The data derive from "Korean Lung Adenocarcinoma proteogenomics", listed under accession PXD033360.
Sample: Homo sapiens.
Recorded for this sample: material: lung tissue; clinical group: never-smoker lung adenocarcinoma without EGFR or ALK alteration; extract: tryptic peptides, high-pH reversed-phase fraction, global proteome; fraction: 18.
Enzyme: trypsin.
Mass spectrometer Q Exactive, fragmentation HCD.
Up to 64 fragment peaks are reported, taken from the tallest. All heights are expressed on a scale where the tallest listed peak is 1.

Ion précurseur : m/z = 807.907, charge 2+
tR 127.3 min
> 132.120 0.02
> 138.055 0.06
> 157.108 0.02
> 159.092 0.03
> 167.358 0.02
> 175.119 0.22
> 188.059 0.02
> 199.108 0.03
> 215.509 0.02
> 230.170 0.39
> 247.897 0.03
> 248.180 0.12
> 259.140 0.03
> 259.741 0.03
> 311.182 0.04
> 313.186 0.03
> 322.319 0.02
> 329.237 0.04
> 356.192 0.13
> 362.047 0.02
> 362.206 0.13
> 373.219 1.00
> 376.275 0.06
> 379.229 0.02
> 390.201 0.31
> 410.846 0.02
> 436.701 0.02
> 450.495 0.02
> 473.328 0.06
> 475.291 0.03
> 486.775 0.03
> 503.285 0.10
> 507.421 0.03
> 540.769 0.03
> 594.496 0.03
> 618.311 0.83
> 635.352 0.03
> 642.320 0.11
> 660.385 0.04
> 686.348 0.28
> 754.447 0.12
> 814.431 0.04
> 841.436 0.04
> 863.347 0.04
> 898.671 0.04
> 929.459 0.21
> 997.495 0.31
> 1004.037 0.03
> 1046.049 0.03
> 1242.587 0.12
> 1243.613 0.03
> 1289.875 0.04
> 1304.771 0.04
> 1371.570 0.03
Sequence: (tmt)-C(cam)LDPVDTPN(deam)PTR
Match probability: 99%
Alternatives: none in contention
Theoretical neutral mass: 1613.7922 Da
Explained intensity: 75%
Species: Homo sapiens
Observed mass: 1613.799 Da
Annotated peaks: 157.108 y1-18; 175.119 y1; 199.108 int(TP); 230.170 tag ion; 259.140 y2-17; 356.192 y3-17; 362.206 a1; 373.219 y3; 390.201 b1; 475.291 a2; 503.285 b2; 618.311 b3; 686.348 y6; 814.431 b5; 929.459 b6; 997.495 y9; 1242.587 b9